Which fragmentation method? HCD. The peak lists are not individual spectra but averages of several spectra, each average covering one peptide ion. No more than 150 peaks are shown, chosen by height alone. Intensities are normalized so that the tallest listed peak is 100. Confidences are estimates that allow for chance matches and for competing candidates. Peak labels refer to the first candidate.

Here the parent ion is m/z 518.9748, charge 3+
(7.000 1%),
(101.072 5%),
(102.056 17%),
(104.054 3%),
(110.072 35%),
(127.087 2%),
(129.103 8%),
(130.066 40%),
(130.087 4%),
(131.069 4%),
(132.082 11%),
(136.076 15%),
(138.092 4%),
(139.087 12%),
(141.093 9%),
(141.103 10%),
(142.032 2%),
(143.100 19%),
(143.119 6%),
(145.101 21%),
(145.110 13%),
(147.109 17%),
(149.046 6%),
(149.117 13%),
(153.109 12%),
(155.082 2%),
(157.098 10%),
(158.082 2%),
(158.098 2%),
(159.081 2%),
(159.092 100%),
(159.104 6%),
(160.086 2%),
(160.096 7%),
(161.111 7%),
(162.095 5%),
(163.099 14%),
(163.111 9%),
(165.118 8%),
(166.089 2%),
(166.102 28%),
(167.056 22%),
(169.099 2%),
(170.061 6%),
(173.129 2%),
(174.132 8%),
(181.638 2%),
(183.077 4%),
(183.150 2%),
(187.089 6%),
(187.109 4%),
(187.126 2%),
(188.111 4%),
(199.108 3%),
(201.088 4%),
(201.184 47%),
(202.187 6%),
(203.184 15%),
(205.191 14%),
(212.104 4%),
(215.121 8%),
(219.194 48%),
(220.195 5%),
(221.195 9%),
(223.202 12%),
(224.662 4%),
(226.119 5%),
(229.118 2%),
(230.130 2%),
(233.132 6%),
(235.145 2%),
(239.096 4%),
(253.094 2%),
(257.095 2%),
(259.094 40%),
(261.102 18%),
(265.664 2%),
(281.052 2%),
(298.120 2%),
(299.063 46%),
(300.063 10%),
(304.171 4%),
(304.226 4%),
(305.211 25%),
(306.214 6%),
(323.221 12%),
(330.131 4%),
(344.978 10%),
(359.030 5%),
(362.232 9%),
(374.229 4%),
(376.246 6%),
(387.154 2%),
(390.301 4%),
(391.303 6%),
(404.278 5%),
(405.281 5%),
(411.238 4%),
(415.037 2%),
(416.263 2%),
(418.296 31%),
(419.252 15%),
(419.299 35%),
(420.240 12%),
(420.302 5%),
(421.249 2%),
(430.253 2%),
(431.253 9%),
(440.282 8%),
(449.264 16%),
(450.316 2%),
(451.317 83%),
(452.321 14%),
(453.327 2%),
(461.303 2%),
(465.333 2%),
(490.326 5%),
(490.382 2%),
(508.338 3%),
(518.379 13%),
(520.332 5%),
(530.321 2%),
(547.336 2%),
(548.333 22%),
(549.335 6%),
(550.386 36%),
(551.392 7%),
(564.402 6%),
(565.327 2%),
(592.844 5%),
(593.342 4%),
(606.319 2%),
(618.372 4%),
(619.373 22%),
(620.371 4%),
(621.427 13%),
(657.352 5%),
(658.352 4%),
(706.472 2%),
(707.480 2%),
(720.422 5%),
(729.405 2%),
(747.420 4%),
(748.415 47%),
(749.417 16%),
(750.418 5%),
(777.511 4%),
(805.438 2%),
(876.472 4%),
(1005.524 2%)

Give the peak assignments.
451.317 y1+ +K(+304.21), 550.386 y2+ +V, 621.427 y3+ +A, 362.232 b1+ +(+304.21)-G, 449.264 b2+ +S, 548.333 b3+ +V, 619.373 b4+ +A, 748.415 b5+ +E, 1005.524 b7+ +WA, 431.253 b2-H2O+, 530.321 b3-H2O+, 720.422 a5+, 102.056 immonium E, 159.092 immonium W, 305.211 intact tag, 160.096 immonium W 13C, 306.214 intact tag 13C, 452.321 y1+ 13C, 453.327 y1+ 13C2, 549.335 b3+ 13C, 551.392 y2+ 13C, 620.371 b4+ 13C, 749.417 b5+ 13C, 750.418 b5+ 13C2

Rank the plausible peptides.
(+304.21)-GSVAEWAVK(+304.21) (99%)

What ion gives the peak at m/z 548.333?
The peak at m/z 548.333 is b3+: the first 3 residues (GSV), charge 1+.

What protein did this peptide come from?
Phosphoenolpyruvate-dependent phosphotransferase system (ptsP, P37177), residues 265 to 273.

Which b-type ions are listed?
b1, b2, b3, b4, b5 and b7.